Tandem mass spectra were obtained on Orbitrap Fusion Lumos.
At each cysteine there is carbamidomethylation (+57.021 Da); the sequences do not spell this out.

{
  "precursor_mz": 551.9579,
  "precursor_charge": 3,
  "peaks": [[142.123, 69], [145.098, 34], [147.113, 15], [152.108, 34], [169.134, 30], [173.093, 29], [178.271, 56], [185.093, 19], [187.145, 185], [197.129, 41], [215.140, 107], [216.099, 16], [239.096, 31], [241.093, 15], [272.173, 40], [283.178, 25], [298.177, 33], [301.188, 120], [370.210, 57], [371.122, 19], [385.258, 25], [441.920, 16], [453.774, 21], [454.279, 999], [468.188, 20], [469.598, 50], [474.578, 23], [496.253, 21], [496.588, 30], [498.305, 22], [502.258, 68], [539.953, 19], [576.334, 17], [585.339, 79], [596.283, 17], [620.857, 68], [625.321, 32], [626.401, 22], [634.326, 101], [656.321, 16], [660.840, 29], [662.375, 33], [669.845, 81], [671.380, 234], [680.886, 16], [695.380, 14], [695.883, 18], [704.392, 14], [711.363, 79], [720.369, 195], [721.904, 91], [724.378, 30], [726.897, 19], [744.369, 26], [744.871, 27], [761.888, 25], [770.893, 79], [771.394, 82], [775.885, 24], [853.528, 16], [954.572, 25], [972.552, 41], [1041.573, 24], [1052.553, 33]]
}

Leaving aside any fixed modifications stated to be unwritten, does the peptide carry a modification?
Yes. What should be reported: phosphorylation on S12.

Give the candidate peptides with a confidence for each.
LTTASQTNIKKS[+79.9663]PGK
Conf.: very high

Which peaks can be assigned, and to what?
145.10  internal TA-CO
147.11  y1
173.09  internal TA
187.15  a2
197.13  b2-H2O
215.14  b2
216.10  internal SQ
283.18  y3-H2O
298.18  b3-H2O
301.19  y3
370.21  y4-H3PO4
468.19  y4
498.31  y5-H3PO4
596.28  y5
620.86  y12-H3PO4(2+)
625.32  y11-H2O(2+)
626.40  y6-H3PO4
634.33  y11(2+)
660.84  y12-H2O(2+)
669.85  y12(2+)
671.38  y13-H3PO4(2+)
711.36  y13-H2O(2+)
720.37  y13(2+)
721.90  y14-H3PO4(2+)
724.38  y6
761.89  y14-H2O(2+)
770.89  y14(2+)
771.39  y14(2+) M+1
853.53  y8-H3PO4
954.57  y9-H3PO4
1052.55  y9

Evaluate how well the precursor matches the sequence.
Against the calculated m/z of 551.9572, the error is +1.2 ppm.